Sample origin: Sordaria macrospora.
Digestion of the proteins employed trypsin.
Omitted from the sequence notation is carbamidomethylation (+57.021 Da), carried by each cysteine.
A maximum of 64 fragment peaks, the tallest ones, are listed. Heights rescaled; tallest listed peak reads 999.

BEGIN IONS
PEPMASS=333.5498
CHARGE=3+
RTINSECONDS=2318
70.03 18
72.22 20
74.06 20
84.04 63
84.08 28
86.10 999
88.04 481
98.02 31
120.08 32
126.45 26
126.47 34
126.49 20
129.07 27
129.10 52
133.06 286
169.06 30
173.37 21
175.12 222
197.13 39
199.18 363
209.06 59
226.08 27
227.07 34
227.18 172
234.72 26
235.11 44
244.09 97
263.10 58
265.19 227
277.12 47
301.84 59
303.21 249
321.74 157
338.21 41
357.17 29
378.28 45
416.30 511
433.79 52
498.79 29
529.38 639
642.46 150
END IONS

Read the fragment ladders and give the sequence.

Precursor m/z 333.5498 at 3+ works out to 997.628 Da neutral mass.

Reading the y ions from the C-terminus, with water plus a proton (19.018) as the start:
y1 175.12: +156.10 = R
y2 303.21: +128.09 = K
y3 416.30: +113.09 = L/I
y4 529.38: +113.08 = L/I
y5 642.46: +113.08 = L/I
The gap from the last y ion to the whole peptide (MH+) is 356.17, which corresponds to an open gap

b-ion ladder, read starting at the N-terminus, from a single proton (1.007):
b2 244.09: +243.08 = possibly D + Q, or E + N, or G + W (order not shown)
b3 357.17: +113.08 = L/I

From these steps alone: [243.08 Da]LLLLKR. L is written for L/I.

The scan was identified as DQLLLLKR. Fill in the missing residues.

The gap of 243.08 is DQ, calculated 243.086.
Its calculated mass is 997.628 Da, and the precursor gives 997.628.

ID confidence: confident
Marked peaks: 175.12 -> y1, 303.21 -> y2, 416.30 -> y3, 529.38 -> y4, 265.19 -> y4++, 642.46 -> y5, 321.74 -> y5++, 378.28 -> y6++, 244.09 -> b2, 357.17 -> b3, 433.79 -> y7-NH3++, 226.08 -> b2-H2O, 227.07 -> b2-NH3, 88.04 -> a1, 199.18 -> int(LL-CO), 227.18 -> int(LL), 84.04 -> immonium Q-NH3, 84.08 -> immonium K-NH3, 86.10 -> immonium L/I